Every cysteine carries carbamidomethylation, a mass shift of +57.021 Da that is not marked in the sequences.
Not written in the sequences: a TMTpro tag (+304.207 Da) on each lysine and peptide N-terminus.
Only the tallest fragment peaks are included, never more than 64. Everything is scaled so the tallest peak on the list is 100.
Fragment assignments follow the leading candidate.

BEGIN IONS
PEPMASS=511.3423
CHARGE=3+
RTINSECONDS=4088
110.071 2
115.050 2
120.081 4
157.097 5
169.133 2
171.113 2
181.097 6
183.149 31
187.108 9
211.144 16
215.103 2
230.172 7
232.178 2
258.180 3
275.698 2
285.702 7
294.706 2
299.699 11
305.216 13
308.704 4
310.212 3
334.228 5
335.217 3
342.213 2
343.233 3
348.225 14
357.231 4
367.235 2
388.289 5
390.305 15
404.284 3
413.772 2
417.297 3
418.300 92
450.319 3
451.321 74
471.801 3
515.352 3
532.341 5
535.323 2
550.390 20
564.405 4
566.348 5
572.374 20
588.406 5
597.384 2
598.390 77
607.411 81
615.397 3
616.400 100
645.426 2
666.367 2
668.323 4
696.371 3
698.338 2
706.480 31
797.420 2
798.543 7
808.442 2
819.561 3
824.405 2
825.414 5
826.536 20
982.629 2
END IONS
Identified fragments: 451.321 (y1+), 550.390 (y2+), 275.698 (y2++), 607.411 (y3+), 706.480 (y4+), 819.561 (y5+), 418.300 (b1+), 515.352 (b2+), 616.400 (b3+), 826.536 (b5+), 982.629 (b7+), 598.390 (b3-H2O+), 390.305 (a1+), 588.406 (a3+), 798.543 (a5+), 157.097 (internal VG), 183.149 (internal PI-CO), 211.144 (internal PI), 310.212 (internal PIV), 367.235 (internal PIVG), 305.216 (intact tag)
ID: IPTPIVGVK
Reliability: 0.99
Mods: only the fixed ones | Chemical formula: C60[13C]14H128N12[15N]4O17 | Monoisotopic mass: 1530.9994 Da | Matched intensity: 77% | Bond coverage: 8 of 8 | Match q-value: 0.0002 | Source protein: Poly(A) polymerase alpha (PAPOLA, P51003) | Position in protein: 642-650 | Taxon: Homo sapiens | Order taken from the database: none

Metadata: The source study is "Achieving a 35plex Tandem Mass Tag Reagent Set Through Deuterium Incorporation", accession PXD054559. The sample was sourced from Homo sapiens. The sample: material: cells. Digest: trypsin. Precursor fragmentation: HCD.